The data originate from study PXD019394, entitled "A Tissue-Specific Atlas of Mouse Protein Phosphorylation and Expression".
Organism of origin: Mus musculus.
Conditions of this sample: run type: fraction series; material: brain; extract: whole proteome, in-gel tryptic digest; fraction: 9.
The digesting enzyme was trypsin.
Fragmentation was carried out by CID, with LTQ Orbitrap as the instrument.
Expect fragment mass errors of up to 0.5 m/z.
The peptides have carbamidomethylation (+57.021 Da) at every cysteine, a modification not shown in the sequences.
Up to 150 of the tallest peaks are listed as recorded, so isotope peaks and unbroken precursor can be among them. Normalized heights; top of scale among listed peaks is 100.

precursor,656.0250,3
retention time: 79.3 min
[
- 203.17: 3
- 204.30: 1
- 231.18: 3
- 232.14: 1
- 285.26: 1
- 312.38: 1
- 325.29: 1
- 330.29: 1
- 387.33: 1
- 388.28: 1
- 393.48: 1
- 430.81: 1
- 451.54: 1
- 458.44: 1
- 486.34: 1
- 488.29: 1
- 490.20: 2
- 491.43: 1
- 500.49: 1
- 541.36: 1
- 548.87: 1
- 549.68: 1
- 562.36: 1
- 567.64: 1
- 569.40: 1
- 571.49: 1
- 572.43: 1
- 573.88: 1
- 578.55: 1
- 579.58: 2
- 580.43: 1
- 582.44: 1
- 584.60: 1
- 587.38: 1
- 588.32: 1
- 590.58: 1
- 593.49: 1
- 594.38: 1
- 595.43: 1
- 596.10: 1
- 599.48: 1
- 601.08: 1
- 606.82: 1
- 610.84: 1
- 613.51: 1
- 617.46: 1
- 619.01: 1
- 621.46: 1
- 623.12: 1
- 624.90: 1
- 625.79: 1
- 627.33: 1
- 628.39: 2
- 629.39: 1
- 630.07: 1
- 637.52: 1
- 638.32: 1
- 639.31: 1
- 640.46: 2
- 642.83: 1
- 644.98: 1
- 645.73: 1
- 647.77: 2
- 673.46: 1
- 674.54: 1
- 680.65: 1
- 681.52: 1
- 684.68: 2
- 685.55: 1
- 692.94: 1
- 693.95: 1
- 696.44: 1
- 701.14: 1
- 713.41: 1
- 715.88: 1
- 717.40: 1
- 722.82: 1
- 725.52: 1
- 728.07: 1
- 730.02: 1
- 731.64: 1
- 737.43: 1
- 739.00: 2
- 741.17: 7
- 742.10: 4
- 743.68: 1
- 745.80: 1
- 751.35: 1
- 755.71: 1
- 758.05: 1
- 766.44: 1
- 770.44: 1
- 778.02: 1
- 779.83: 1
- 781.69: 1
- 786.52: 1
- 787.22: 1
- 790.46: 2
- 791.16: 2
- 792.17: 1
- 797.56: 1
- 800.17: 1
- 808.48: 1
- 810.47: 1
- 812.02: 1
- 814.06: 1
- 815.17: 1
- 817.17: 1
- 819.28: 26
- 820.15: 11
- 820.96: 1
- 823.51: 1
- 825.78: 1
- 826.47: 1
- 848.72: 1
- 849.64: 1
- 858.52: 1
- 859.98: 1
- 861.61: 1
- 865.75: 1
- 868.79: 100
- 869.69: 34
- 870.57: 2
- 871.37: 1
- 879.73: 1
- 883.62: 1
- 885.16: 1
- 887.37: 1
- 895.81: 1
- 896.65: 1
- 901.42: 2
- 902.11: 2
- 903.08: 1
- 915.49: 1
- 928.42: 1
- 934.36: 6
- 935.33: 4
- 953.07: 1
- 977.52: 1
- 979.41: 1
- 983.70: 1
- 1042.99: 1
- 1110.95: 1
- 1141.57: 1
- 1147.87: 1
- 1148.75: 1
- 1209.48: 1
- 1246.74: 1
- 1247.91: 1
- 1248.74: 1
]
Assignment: VMVGVIILYDHVHPVGAF
Chance of being right: 0.99
Calculated mass: 1965.0546 Da
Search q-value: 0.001
Precursor neutral mass: 1965.053 Da
Termini: one end was not made by the enzyme
Order not fixed by the main ion series: G4-V5, I6-H13, P14-F18
Labelled peaks:
490.20  y_5
741.17  y_13++
819.28  y_15++
868.79  y_16++
579.58  y_16+++
934.36  y_17++
231.18  b_2
203.17  a_2